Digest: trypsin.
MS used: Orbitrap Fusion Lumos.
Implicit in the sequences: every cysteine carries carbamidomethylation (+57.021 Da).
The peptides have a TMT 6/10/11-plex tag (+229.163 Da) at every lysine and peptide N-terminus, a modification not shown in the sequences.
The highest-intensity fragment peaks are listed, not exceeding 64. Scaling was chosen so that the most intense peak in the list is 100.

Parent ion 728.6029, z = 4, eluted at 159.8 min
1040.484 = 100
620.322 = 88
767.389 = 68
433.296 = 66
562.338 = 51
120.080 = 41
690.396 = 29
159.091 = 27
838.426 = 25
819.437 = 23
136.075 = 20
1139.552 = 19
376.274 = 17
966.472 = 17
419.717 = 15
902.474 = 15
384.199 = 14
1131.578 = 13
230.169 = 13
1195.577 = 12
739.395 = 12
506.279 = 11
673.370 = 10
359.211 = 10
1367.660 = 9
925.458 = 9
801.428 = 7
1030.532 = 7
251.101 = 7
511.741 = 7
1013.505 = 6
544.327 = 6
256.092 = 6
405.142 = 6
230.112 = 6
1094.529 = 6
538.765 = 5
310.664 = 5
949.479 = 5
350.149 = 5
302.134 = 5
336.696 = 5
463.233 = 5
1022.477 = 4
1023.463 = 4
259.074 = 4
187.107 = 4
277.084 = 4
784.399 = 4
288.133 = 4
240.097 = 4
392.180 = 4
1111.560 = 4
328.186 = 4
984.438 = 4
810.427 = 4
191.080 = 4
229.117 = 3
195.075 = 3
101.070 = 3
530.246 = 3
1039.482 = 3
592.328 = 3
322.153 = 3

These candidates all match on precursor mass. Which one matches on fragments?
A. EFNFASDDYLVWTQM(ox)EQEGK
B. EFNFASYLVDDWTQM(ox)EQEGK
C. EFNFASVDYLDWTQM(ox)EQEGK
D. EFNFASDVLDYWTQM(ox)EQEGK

Answer: D
For the b and y ions, the match counts are 15 for A, 14 for B, 15 for C and 17 for D.

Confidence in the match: 99%
Annotation: 101.070 imm. Q | 120.080 imm. F | 136.075 imm. Y | 159.091 imm. W | 229.117 internal LD | 230.112 internal TQ | 230.169 tag ion | 259.074 internal M(ox)E-H2O | 277.084 internal M(ox)E | 288.133 internal WT | 302.134 internal SDV | 322.153 internal YW-CO | 328.186 internal DVL | 336.696 y4-H2O++ | 350.149 internal YW | 359.211 b1+ | 376.274 y1+ | 392.180 internal LDY | 405.142 internal QM(ox)E | 433.296 y2+ | 506.279 b2+ | 538.765 y7-H2O++ | 544.327 y3-H2O+ | 562.338 y3+ | 592.328 a3+ | 620.322 b3+ | 673.370 y4-NH3+ | 690.396 y4+ | 739.395 a4+ | 767.389 b4+ | 801.428 y5-H2O+ | 810.427 a5+ | 819.437 y5+ | 838.426 b5+ | 902.474 y6-CH4SO+ | 925.458 b6+ | 966.472 y6+ | 1022.477 b7-H2O+ | 1023.463 b7-NH3+ | 1030.532 y7-CH4SO+ | 1040.484 b7+ | 1094.529 y7+ | 1111.560 a8+ | 1131.578 y8-CH4SO+ | 1139.552 b8+ | 1195.577 y8+ | 1367.660 b10+